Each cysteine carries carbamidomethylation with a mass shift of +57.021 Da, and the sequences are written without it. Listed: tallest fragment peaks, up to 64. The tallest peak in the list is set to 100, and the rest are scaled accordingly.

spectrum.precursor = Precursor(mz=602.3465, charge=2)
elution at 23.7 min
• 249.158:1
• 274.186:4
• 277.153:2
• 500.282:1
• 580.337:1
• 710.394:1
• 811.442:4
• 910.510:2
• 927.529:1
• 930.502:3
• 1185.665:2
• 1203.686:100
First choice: LYVTARPEVR
Reliability: fairly high
Lower-ranked matches: none close
Mods: none | Calculated mass: 1202.6772 Da | Explained intensity: 97% | Bond coverage: 3 of 9 | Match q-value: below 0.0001 | From protein: Cytidylate kinase (cmk, B8H6A7) | Protein positions: 129-138 | Protein's organism: Caulobacter vibrioides | Stretches of unproven order: L1-Y2, V3-R6, P7-E8, V9-R10
Identified fragments: y2 (274.186); y4 (500.282); y8 (927.529); b2 (277.153); b8 (930.502); y6-17 (710.394); y7-17 (811.442); y8-17 (910.510); a2 (249.158); prec (1203.686)

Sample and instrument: Species sampled: Caulobacter vibrioides NA1000. The sample: strain: NA1000; material: whole cells. Enzyme used for proteolysis: trypsin. MS/MS acquired on timsTOF Pro.